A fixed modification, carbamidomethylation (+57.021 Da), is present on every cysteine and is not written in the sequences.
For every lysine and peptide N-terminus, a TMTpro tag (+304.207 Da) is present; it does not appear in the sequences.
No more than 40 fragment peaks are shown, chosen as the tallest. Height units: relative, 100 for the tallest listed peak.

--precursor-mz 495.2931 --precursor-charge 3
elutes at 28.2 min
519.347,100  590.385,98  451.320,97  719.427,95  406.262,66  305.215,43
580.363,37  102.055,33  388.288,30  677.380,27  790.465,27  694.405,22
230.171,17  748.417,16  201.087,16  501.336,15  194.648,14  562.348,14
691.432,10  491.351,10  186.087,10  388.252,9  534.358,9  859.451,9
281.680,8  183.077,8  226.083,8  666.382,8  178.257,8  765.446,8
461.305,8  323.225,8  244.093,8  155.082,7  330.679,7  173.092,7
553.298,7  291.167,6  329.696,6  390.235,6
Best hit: TIAEANEK (firm, 99%)
Backbone bonds with an ion: 7 of 7 | Protein match: Laminin subunit gamma-1 (Lamc1, P02468) | Position in protein: 1395-1402 | Organism: Mus musculus | Order taken from the database: none
Fragment annotation:
519.347	b2
590.385	b3
451.320	y1
719.427	b4
406.262	b1
305.215	tag ion
580.363	y2
102.055	immonium E
677.380	y3-NH3
790.465	b5
694.405	y3
748.417	y4-NH3
201.087	internal AE
501.336	b2-H2O
562.348	y2-H2O
691.432	a4
491.351	a2
186.087	internal AN
281.680	y2-H2O^2+
183.077	internal AE-H2O
226.083	internal NE-H2O
765.446	y4
244.093	internal NE
173.092	internal AE-CO

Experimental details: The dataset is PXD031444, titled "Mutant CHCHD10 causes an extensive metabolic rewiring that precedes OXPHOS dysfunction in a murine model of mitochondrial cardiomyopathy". The sample is from Mus musculus. Sample conditions: material: heart. The protease here was trypsin. These are HCD spectra acquired on Orbitrap Fusion Lumos.